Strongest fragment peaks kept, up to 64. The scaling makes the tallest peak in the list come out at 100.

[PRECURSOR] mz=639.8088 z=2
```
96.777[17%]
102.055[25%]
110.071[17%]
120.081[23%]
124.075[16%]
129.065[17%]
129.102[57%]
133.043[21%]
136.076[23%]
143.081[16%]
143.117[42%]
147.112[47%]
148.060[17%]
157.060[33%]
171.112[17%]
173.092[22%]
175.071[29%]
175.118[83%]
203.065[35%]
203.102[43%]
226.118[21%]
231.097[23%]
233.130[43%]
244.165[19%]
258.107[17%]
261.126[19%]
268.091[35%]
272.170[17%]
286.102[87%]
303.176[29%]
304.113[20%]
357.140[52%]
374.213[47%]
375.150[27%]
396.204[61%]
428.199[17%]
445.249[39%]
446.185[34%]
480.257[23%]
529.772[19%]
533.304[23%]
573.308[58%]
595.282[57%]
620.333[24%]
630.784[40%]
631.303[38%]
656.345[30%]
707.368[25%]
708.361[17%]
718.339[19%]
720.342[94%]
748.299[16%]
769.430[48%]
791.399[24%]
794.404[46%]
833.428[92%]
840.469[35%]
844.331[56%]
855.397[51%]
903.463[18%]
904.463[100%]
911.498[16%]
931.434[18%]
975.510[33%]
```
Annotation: 904.46 -> y8; 720.34 -> y6; 833.43 -> y7; 286.10 -> b3-H2O; 175.12 -> y1; 573.31 -> y5; 357.14 -> b4-H2O; 769.43 -> y7-CH4SO; 374.21 -> y3; 233.13 -> internal LM[+15.9949]-CO; 445.25 -> y4; 840.47 -> y8-CH4SO; 203.07 -> b2; 446.19 -> b5; 656.35 -> y6-CH4SO; 303.18 -> y2; 175.07 -> a2; 375.15 -> b4; 173.09 -> internal TA; 304.11 -> b3; 529.77 -> y10-H2O²⁺; 261.13 -> internal LM[+15.9949]; 911.50 -> y9-CH4SO; 143.08 -> internal AA
Plausible peptides:
#1 DSTAALM[+15.9949]QAAQR, probability 99%
Elemental formula: C50H87N17O20S; Precursor error: -0.3 ppm; Intensity explained: 48%; Bond coverage: 10 of 11; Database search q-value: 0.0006; Precursor neutral mass: 1277.603 Da

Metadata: Proteins were proteolysed with trypsin. Note that the data were acquired on Q Exactive with HCD fragmentation.